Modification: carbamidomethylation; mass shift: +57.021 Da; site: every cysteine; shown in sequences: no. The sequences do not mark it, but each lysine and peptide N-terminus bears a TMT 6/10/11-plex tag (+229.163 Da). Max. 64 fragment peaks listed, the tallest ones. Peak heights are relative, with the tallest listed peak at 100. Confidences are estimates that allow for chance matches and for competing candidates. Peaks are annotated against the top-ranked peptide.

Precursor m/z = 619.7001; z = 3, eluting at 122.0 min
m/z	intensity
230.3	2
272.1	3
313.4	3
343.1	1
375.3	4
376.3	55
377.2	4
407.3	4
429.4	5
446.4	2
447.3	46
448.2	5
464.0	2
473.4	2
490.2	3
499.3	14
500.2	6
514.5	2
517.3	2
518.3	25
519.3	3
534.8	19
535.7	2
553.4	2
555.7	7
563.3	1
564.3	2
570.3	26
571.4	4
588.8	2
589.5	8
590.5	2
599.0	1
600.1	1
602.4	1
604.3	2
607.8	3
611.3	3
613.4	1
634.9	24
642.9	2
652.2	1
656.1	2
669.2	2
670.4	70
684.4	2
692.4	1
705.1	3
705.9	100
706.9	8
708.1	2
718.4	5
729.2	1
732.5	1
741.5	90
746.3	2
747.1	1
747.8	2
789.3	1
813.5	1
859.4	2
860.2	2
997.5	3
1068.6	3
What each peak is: y1 376.3; y1 isotope 377.2; y2 447.3; y2 isotope 448.2; b8^2+ 499.3; y3 518.3; y3 isotope 519.3; b9^2+ 534.8; b10^2+ 570.3; y4 589.5; y4 isotope 590.5; b11^2+ 634.9; b12^2+ 670.4; b5 684.4; b13^2+ 705.9; y5 718.4; b14^2+ 741.5; b8 997.5; b9 1068.6
Peptide matches:
- AAIAQELAAAEAAAK - high
Calculated monoisotopic mass: 1856.0773 Da | Precursor error: +0.6 ppm | Share of listed intensity explained: 82% | Bonds covered: 8 of 14 | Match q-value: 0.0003 | Source protein: Uncharacterized protein (PAPYR_770, A0ABQ8UWD4) | Residues: 76-90 | Taxon: Paratrimastix pyriformis | Neutral mass: 1856.078 Da | Order not shown by the fragments: A1-Q5, E6-A8

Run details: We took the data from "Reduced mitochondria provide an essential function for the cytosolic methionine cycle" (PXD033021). Taxonomy: Paratrimastix pyriformis. Sample details: material: cells; tmt channels: differential centrifugation subcellular fractions (LOPIT). Protease used: trypsin. The instrument was Orbitrap Fusion, and the fragmentation method was CID. The fragment scans are low resolution (about ±0.5 m/z).